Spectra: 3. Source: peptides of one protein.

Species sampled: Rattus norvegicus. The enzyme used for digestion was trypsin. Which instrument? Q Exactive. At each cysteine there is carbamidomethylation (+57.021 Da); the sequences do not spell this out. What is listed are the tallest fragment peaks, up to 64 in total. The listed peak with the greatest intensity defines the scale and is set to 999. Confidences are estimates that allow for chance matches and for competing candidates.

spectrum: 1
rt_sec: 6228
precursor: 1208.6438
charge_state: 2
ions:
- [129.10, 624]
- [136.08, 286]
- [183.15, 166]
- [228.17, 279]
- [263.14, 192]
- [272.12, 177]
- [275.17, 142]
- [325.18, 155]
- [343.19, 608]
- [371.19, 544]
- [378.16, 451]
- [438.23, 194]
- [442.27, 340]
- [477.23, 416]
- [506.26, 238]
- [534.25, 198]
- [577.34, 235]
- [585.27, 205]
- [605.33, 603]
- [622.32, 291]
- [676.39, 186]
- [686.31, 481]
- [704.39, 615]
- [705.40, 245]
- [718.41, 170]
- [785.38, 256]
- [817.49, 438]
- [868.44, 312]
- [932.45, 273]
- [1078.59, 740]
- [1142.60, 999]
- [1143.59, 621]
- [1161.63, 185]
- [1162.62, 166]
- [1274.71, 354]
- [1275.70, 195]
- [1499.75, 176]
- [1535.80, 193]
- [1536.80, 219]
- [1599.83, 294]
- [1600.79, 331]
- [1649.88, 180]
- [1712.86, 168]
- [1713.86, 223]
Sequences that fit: {"VKDVYVITDQIPIFVTM[Oxidation]YQK": 0.99}
Fragment matches:
y(1)-H2O 129.10
imm(Y) 136.08
b(2) 228.17
VY internal 263.14
y(2) 275.17
b(3)-H2O 325.18
b(3) 343.19
DVY internal 378.16
y(3) 438.23
b(4) 442.27
DVYV internal 477.23
a(5) 577.34
y(4) 585.27
b(5) 605.33
y(5) 686.31
b(6) 704.39
y(6) 785.38
b(7) 817.49
y(7) 932.45
y(9)-CH4SO 1078.59
y(9) 1142.60
b(10)-H2O 1143.59
b(10) 1161.63
b(11) 1274.71
y(13) 1599.83
y(14) 1712.86
y(14) M+1 1713.86

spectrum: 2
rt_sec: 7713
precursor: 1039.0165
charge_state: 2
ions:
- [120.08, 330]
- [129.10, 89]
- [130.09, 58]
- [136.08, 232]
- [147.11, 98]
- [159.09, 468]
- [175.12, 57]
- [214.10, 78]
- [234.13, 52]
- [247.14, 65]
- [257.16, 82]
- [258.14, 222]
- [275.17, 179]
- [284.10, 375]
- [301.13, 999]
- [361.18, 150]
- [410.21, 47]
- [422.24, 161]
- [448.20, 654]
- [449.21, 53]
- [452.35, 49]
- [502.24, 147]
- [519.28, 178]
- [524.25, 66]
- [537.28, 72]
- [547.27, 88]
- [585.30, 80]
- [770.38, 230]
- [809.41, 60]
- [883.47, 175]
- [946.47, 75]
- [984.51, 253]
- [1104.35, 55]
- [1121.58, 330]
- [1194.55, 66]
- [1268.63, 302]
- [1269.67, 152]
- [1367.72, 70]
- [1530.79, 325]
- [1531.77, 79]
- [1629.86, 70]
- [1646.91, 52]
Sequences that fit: {"WNFVYVFHTLGQYFQK": 0.99}
Fragment matches:
imm(F) 120.08
y(1)-H2O 129.10
y(1)-NH3 130.09
imm(Y) 136.08
y(1) 147.11
imm(W) 159.09
FV internal 247.14
y(2)-H2O 257.16
y(2)-NH3 258.14
y(2) 275.17
b(2)-NH3 284.10
b(2) 301.13
FVY internal 410.21
y(3) 422.24
b(3) 448.20
NFVY internal 524.25
b(4) 547.27
y(4) 585.30
y(6) 770.38
b(6) 809.41
y(7) 883.47
y(8) 984.51
y(9) 1121.58
y(10) 1268.63
y(11) 1367.72
y(12) 1530.79
y(13) 1629.86

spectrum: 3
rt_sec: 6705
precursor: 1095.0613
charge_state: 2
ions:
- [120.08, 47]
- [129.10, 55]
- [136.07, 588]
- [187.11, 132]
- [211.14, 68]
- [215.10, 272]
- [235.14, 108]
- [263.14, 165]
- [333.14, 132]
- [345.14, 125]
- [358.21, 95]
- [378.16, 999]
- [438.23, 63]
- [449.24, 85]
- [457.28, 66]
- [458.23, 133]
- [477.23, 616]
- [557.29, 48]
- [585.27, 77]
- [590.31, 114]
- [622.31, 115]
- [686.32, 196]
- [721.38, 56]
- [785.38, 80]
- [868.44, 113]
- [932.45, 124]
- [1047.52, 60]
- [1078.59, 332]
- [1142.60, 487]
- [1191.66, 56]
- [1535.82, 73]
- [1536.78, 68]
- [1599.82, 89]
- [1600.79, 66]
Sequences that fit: {"DVYVITDQIPIFVTM[Oxidation]YQK": 0.99}
Fragment matches:
imm(F) 120.08
y(1)-H2O 129.10
imm(Y) 136.07
a(2) 187.11
IP internal 211.14
b(2) 215.10
VY-CO internal 235.14
VY internal 263.14
TDQ internal 345.14
PIF internal 358.21
b(3) 378.16
y(3) 438.23
PIFV internal 457.28
b(4) 477.23
y(4) 585.27
b(5) 590.31
y(5)-CH4SO 622.31
y(5) 686.32
y(6)-CH4SO 721.38
y(6) 785.38
y(7) 932.45
b(9) 1047.52
y(9)-CH4SO 1078.59
y(9) 1142.60
y(13) 1599.82

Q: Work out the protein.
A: Transmembrane glycoprotein NMB (Gpnmb, Q6P7C7).

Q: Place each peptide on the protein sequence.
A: WNFVYVFHTLGQYFQK (171-186), VKDVYVITDQIPIFVTMYQK (226-245), DVYVITDQIPIFVTMYQK (228-245).

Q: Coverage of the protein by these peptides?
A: The covered part amounts to 36 of 572 residues (6%).